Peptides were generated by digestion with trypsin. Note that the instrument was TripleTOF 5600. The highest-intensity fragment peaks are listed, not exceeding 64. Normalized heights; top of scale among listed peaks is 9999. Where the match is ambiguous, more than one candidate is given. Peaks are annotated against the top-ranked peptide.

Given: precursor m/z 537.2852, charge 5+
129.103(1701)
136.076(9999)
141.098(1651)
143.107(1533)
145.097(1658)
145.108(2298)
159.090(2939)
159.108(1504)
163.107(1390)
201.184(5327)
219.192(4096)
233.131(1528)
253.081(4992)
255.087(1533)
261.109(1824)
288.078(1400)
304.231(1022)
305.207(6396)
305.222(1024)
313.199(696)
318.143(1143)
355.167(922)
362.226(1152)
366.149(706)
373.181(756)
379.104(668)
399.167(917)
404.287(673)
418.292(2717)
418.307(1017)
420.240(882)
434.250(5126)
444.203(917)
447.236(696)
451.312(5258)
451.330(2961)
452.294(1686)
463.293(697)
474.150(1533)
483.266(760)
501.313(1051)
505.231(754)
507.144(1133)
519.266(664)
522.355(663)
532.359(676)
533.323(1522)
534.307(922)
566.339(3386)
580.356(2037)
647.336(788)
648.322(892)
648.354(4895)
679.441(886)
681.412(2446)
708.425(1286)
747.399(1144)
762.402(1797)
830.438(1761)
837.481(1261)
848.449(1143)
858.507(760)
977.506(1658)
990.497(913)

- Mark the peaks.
  159.09: imm W
305.21: cleaved tag
434.25: b1
451.31: y1
533.32: b2
580.36: y2
648.35: b3
681.41: y3
747.40: b4
830.44: b5-H2O
837.48: y5
848.45: b5
977.51: b6

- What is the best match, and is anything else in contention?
  [iTRAQ8plex]-EVDVTEWNGDILAVGVTEK[iTRAQ8plex] (prob. 99%)

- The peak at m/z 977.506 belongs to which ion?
  m/z 977.506, ion b6, the first 6 residues (EVDVTE), charge 1+.

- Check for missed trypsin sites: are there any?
  None.

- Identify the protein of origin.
  Cytosol aminopeptidase domain-containing protein (Ahy_A01g001368, A0A445EN18), residues 77 to 95; the same sequence is also encoded elsewhere (other genes: 1).